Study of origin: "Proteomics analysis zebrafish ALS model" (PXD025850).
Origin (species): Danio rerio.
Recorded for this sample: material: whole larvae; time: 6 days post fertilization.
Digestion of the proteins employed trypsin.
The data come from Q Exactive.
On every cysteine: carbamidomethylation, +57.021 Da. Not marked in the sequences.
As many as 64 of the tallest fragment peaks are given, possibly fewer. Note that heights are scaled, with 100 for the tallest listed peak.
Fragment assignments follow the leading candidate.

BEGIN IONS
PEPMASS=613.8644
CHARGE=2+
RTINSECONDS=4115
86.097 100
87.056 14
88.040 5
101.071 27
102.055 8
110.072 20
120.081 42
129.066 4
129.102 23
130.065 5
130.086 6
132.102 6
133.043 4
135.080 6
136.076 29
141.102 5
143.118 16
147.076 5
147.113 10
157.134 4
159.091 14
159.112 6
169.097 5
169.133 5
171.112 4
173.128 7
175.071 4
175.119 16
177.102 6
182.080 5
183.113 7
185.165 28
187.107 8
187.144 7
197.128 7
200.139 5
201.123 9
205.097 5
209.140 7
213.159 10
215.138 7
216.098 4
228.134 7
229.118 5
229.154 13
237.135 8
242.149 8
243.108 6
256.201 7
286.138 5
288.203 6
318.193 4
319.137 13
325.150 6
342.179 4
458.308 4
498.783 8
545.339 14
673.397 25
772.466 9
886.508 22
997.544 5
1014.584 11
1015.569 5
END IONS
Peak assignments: 175.12: y1 +R, 288.20: y2 +L, 458.31: y4 +AV, 545.34: y5 +S, 673.40: y6 +Q, 772.47: y7 +V, 886.51: y8 +N, 213.16: b2 +VL, 997.54: y9-NH3, 498.78: y9-H2O++, 185.17: a2, 342.18: int QNV, 86.10: immonium L/I, 87.06: immonium N, 101.07: immonium Q
Best match: VLQNVQSAVLR
Match probability: 0.99
Runners-up: none close
Molecular formula: C53H95N17O16 | Monoisotopic mass: 1225.7143 Da | Precursor mass error: -0.0 ppm | Explained intensity: 41% | Cleavages seen: 8 of 10 | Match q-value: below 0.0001 | Precursor neutral mass: 1225.714 Da | Residues the ladder does not order: V1-L2, A8-V9